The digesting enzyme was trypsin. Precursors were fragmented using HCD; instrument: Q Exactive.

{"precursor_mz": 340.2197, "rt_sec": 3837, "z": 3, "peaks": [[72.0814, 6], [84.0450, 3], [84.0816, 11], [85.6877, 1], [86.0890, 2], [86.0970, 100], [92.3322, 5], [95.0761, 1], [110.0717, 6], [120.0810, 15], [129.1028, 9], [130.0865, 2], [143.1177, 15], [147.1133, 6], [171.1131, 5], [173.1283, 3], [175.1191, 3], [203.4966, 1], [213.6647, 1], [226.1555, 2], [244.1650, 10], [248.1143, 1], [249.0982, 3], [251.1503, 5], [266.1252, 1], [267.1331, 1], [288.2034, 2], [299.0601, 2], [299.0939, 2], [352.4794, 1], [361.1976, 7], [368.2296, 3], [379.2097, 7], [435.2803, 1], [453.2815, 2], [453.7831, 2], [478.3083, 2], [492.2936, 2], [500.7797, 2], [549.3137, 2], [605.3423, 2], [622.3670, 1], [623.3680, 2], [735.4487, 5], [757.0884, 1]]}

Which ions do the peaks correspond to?
84.0450: imm Q-NH3; 84.0816: imm K-NH3; 86.0970: imm L/I; 110.0717: imm H; 129.1028: y1-H2O; 130.0865: y1-NH3; 143.1177: a2; 147.1133: y1; 171.1131: b2; 226.1555: y2-H2O; 244.1650: y2; 251.1503: int HL; 266.1252: int QH; 368.2296: y6(2+); 379.2097: int IQH; 453.2815: y8(2+); 492.2936: int LIQH; 605.3423: y5-NH3; 622.3670: y5; 735.4487: y6

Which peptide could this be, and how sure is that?
IGLIQHLPK
Estimated confidence: confident, 99%
Close rivals: none found

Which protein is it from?
RING finger protein 11 (Rnf11, Q9QYK7), residues 74 to 82.